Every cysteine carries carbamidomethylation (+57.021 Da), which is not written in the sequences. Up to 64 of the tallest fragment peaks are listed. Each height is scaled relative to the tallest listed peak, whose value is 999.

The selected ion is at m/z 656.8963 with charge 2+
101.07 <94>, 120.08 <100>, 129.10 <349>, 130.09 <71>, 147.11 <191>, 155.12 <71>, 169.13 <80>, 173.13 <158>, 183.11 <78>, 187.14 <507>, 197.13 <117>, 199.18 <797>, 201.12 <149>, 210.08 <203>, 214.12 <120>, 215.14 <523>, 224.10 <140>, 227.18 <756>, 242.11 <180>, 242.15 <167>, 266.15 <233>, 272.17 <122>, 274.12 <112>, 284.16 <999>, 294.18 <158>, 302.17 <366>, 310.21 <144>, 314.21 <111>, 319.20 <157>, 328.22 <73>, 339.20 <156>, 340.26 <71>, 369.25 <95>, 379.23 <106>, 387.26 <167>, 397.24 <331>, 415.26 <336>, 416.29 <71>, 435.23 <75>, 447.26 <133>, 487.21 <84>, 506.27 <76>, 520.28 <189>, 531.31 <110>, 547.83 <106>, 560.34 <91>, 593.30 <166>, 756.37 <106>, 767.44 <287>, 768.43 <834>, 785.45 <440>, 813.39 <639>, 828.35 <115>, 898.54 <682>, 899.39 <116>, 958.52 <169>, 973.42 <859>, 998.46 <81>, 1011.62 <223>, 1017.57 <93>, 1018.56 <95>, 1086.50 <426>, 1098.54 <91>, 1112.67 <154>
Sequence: LSTLIQPLQTAK
ID confidence: 99%
Formula: C59H105N15O18 | Matched intensity: 45% | Protein match: Slr1024 protein (slr1024, P73135) | Position in protein: 12-23 | Species: Synechocystis sp. | Order taken from the database: L1-S2, Q6-P7, T10-A11
Peak labels: 101.07 = Imm-Q | 129.10 = y1-18 | 130.09 = y1-17 | 147.11 = y1 | 173.13 = a2 | 183.11 = b2-18 | 201.12 = b2 | 284.16 = b3-18 | 302.17 = b3 | 310.21 = int. TLI-18 | 319.20 = y3 | 328.22 = int. TLI | 339.20 = int. IQP | 387.26 = a4 | 397.24 = b4-18 | 415.26 = b4 | 447.26 = y4 | 547.83 = y10-18^2+ | 560.34 = y5 | 767.44 = y7-18 | 768.43 = y7-17 | 785.45 = y7 | 898.54 = y8 | 1011.62 = y9 | 1112.67 = y10
Probably mixed in: LLICGYSAYPR, charge 2, m/z 656.84; its peaks: 227.18 = b2 | 272.17 = y2 | 340.26 = b3 | 435.23 = y3 | 506.27 = y4 | 593.30 = y5 | 756.37 = y6 | 813.39 = y7 | 973.42 = y8 | 1086.50 = y9

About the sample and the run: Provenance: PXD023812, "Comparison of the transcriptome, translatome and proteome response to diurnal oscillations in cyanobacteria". Sample origin: Synechocystis sp. PCC 6803 substr. GT-I. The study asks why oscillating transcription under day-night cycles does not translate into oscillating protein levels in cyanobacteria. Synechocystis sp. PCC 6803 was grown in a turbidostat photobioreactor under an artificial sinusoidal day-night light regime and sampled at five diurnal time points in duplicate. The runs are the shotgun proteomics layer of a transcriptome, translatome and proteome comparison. Recorded for this sample: strain: PCC 6803 substrain GT-I; material: cells; medium: BG-11; setting: turbidostat photobioreactor, artificial day-night light regime, 7% CO2. Digestion enzyme: trypsin. The instrument was Q Exactive HF, and the fragmentation method was HCD.